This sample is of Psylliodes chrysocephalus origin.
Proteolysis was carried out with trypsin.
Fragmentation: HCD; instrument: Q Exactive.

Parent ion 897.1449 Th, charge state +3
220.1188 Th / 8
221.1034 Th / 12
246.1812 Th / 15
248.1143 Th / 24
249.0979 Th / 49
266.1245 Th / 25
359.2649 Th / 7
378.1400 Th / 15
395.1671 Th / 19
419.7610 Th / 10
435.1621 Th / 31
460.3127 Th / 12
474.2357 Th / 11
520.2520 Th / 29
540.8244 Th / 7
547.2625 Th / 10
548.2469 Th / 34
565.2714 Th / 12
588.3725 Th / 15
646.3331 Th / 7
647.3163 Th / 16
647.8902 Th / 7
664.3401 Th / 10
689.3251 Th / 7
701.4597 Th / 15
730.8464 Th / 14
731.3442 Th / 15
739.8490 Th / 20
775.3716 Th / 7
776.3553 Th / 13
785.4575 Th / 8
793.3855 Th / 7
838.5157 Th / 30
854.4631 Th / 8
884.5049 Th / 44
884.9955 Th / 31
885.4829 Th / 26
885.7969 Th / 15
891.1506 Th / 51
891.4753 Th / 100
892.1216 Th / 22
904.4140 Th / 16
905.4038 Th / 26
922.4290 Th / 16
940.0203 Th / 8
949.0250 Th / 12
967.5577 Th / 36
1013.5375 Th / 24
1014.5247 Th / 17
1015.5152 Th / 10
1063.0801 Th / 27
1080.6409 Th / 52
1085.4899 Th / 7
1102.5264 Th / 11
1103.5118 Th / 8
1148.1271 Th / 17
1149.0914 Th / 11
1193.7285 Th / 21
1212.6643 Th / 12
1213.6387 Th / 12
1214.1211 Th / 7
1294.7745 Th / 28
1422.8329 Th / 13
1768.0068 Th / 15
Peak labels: {"246.1812": "y2", "359.2649": "y3", "460.3127": "y4", "588.3725": "y5", "701.4597": "y6", "838.5157": "y7", "419.7610": "y7++", "967.5577": "y8", "1080.6409": "y9", "540.8244": "y9++", "1193.7285": "y10", "1294.7745": "y11", "647.8902": "y11++", "1422.8329": "y12", "785.4575": "y13++", "1768.0068": "y15", "884.5049": "y15++", "949.0250": "y16++", "1013.5375": "y17++", "1063.0801": "y18++", "1148.1271": "y20++", "1212.6643": "y21++", "854.4631": "y22+++", "266.1245": "b2", "395.1671": "b3", "565.2714": "b5", "664.3401": "b6", "793.3855": "b7", "922.4290": "b8", "940.0203": "y16-H2O++", "248.1143": "b2-H2O", "249.0979": "b2-NH3", "378.1400": "b3-NH3", "435.1621": "b4-NH3", "547.2625": "b5-H2O", "548.2469": "b5-NH3", "646.3331": "b6-H2O", "647.3163": "b6-NH3", "775.3716": "b7-H2O", "776.3553": "b7-NH3", "904.4140": "b8-H2O", "905.4038": "b8-NH3", "1102.5264": "b10-H2O", "689.3251": "b12-H2O++", "739.8490": "b13-H2O++", "1214.1211": "b21-NH3++", "891.4753": "precursor-NH3+++", "474.2357": "int(PTFQ)"}
Ranking:
#1 QHEGIVEEPTFQTILEHIQTLVK	confident, 99%
PTMs: none; Theoretical neutral mass: 2688.4123 Da; Matched intensity: 76%; Protein: Uncharacterized protein (PSYICH_LOCUS1754, A0A9P0CJC7); Organism: Psylliodes chrysocephalus; Observed mass: 2688.413 Da; Residues the ladder does not order: G4-I5, P9-T10, V22-K23